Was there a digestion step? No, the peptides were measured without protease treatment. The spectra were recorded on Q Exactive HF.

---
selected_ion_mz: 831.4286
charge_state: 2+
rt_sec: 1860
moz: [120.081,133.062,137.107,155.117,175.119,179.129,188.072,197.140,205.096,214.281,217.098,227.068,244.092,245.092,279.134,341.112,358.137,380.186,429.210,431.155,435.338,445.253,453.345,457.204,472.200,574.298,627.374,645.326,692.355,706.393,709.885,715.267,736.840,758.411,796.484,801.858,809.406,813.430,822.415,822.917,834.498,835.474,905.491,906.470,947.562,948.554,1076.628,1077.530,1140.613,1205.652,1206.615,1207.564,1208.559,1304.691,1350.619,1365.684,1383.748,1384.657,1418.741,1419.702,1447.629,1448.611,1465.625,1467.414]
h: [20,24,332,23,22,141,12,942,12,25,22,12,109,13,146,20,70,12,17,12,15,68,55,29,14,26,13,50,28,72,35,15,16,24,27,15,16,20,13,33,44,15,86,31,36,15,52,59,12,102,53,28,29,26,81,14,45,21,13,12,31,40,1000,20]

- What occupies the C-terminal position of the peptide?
  Y = tyrosine.

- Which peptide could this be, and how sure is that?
  - DQNVEELKGRLTPY (high, 99%)

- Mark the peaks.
  227.068 (b2-NH3) | 244.092 (b2) | 279.134 (y2) | 341.112 (b3-NH3) | 358.137 (b3) | 380.186 (y3) | 429.210 (a4) | 457.204 (b4) | 692.355 (b12²⁺) | 706.393 (y6) | 709.885 (y12²⁺) | 822.415 (p-H2O²⁺) | 822.917 (p-NH3²⁺) | 834.498 (y7) | 947.562 (y8) | 1076.628 (y9) | 1205.652 (y10) | 1383.748 (b12) | 1418.741 (y12)

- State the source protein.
  Apolipoprotein A-IV (APOA4, P06727), residues 191 to 204.